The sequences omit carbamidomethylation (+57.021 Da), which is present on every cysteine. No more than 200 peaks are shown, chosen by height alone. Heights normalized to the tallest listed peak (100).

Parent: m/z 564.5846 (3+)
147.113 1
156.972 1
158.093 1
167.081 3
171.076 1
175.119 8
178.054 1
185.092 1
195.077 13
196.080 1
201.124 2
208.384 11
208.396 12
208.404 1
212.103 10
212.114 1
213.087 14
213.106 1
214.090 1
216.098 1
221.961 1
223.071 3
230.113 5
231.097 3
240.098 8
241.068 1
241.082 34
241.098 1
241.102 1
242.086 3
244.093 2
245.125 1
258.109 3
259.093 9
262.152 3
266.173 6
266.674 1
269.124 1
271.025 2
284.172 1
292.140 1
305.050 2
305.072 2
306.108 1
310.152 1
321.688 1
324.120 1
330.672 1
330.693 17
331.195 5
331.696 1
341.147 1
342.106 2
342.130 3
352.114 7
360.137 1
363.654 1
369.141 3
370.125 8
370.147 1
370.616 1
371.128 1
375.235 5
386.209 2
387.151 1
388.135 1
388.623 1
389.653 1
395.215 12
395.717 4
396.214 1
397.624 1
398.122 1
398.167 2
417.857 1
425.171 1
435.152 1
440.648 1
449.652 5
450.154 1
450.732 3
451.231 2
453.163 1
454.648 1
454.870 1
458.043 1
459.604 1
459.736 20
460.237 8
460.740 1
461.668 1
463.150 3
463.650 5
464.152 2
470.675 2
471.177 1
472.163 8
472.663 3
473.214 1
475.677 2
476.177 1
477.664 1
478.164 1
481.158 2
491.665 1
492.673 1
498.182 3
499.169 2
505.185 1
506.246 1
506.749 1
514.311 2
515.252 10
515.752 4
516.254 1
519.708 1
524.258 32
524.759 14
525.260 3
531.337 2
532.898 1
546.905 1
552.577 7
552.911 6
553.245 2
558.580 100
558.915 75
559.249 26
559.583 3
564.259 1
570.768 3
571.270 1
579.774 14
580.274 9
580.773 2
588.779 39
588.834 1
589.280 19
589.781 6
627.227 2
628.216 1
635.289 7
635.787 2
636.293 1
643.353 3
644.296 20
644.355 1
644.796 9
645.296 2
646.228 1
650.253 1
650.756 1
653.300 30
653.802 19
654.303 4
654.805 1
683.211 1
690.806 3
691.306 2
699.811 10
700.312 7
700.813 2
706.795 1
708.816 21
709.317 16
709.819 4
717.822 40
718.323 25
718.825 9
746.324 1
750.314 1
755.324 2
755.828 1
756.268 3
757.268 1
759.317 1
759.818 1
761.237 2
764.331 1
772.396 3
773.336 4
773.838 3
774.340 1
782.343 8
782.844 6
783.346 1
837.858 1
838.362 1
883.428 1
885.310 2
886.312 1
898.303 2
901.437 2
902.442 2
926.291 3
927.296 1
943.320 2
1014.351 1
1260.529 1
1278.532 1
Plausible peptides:
1) QEEEEEEEERLSR [firm]
Formula: C66H106N20O32; Mass error: +2.2 ppm; Matched intensity: 76%; Backbone bonds with an ion: 12 of 12; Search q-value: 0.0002; Species: Mus musculus; Neutral mass: 1690.732 Da
Peak labels: 158.09: y1-17; 175.12: y1; 201.12: internal LS; 230.11: a2; 231.10: internal EE-28; 240.10: b2-18; 241.08: b2-17; 242.09: b2-17 M+1; 245.13: y2-17; 258.11: b2; 259.09: internal EE; 262.15: y2; 266.17: y4^2+; 266.67: y4^2+ M+1; 321.69: y5-18^2+; 330.69: y5^2+; 331.20: y5^2+ M+1; 331.70: y5^2+ M+2; 369.14: b3-18; 370.13: b3-17; 370.15: b3-18 M+1; 371.13: b3-17 M+1; 375.24: y3; 386.21: y6-18^2+; 387.15: b3; 388.14: internal EEE; 395.22: y6^2+; 395.72: y6^2+ M+1; 396.21: y6^2+ M+2; 450.73: y7-18^2+; 451.23: y7-18^2+ M+1; 459.74: y7^2+; 460.24: y7^2+ M+1; 460.74: y7^2+ M+2; 498.18: b4-18; 499.17: b4-17; 514.31: y4-17; 515.25: y8-18^2+; 515.75: y8-18^2+ M+1; 516.25: y8-18^2+ M+2; 524.26: y8^2+; 524.76: y8^2+ M+1; 525.26: y8^2+ M+2; 531.34: y4; 558.58: p-18^3+; 558.92: p-18^3+ M+1; 559.25: p-18^3+ M+2; 559.58: p-18^3+ M+3; 579.77: y9-18^2+; 580.27: y9-18^2+ M+1; 580.77: y9-18^2+ M+2; 588.78: y9^2+; 589.28: y9^2+ M+1; 589.78: y9^2+ M+2; 627.23: b5-18; 628.22: b5-17; 643.35: y5-17; 644.30: y10-18^2+; 644.36: y5-17 M+1; 644.80: y10-18^2+ M+1; 645.30: y10-18^2+ M+2; 650.25: b10-18^2+; 650.76: b10-18^2+ M+1; 653.30: y10^2+; 653.80: y10^2+ M+1; 654.30: y10^2+ M+2; 654.81: y10^2+ M+3; 706.80: b11-18^2+; 708.82: y11-18^2+; 709.32: y11-18^2+ M+1; 709.82: y11-18^2+ M+2; 717.82: y11^2+; 718.32: y11^2+ M+1; 718.83: y11^2+ M+2; 750.31: b12-18^2+; 756.27: b6-18; 757.27: b6-18 M+1; 759.32: b12^2+; 759.82: b12^2+ M+1; 772.40: y6-17; 773.34: y12-18^2+; 773.84: y12-18^2+ M+1; 774.34: y12-18^2+ M+2; 782.34: y12^2+; 782.84: y12^2+ M+1; 783.35: y12^2+ M+2; 885.31: b7-18; 886.31: b7-18 M+1; 901.44: y7-17; 902.44: y7-17 M+1; 1014.35: b8-18

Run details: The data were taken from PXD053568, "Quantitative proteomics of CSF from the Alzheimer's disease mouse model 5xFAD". The sample comes from Mus musculus. Experimental condition: material: cerebrospinal fluid. Digestion: trypsin. Which instrument and fragmentation? Q Exactive HF and HCD.